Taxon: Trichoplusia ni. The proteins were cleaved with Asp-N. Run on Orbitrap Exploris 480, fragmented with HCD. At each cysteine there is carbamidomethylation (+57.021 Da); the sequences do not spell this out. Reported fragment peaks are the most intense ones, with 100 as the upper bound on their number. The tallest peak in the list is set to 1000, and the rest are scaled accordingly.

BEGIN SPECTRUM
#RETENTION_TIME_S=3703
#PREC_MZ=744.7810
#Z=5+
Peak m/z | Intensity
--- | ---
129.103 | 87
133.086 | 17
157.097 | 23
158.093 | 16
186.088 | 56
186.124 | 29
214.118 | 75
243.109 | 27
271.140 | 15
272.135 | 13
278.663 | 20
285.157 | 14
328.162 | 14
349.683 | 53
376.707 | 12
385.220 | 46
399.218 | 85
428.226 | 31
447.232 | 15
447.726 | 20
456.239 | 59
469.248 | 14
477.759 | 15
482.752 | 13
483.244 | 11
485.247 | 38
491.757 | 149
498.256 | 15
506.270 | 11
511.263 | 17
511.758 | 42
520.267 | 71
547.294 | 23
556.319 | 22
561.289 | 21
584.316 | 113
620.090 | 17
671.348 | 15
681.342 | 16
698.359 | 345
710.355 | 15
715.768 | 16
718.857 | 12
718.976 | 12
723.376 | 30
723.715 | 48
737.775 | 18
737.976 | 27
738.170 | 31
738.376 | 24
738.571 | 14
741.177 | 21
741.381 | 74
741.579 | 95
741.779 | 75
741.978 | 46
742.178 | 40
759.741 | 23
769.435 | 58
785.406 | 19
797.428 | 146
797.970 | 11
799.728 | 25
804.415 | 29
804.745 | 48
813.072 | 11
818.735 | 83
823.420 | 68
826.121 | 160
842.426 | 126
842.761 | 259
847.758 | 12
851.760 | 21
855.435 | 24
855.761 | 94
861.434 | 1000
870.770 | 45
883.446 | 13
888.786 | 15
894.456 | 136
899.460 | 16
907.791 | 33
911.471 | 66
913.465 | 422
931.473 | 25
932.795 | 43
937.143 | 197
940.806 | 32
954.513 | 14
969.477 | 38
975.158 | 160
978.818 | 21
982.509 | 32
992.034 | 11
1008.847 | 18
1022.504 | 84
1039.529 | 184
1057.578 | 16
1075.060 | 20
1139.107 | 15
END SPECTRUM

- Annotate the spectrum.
  1057.578: y9, 797.970: y13^2, 723.376: y18^3, 785.406: y19^3, 804.415: y20^3, 823.420: y21^3, 842.426: y22^3, 861.434: y23^3, 894.456: y24^3, 913.465: y25^3, 937.143: y26^3, 975.158: y27^3, 272.135: b2, 428.226: b4, 485.247: b5, 584.316: b6, 698.359: b7, 349.683: b7^2, 797.428: b8, 399.218: b8^2, 911.471: b9, 456.239: b9^2, 982.509: b10, 491.757: b10^2, 1039.529: b11, 520.267: b11^2, 129.103: y1-18, 447.232: b9-18^2, 447.726: b9-17^2, 482.752: b10-18^2, 483.244: b10-17^2, 1022.504: b11-17, 511.263: b11-18^2, 511.758: b11-17^2, 561.289: b12-17^2, 556.319: a6, 769.435: a8, 954.513: a10, 741.177: precursor-18^5, 741.381: precursor-17^5, 157.097: int GV, 158.093: int NA-28, 186.088: int NA, 186.124: int VN-28, 214.118: int VN, 243.109: int NAG, 271.140: int GVN, 285.157: int VNA, 328.162: int NVN, 498.256: int PIGTE, 723.715: y18^3+i, 741.579: precursor-17^5+i, 741.779: precursor-17^5+2i, 741.978: precursor-17^5+3i, 804.745: y20^3+i, 842.761: y22^3+i

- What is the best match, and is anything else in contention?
  1. DRGVGVNVNAGVGGGGWGEEEERKPRPIGTERAWK	firm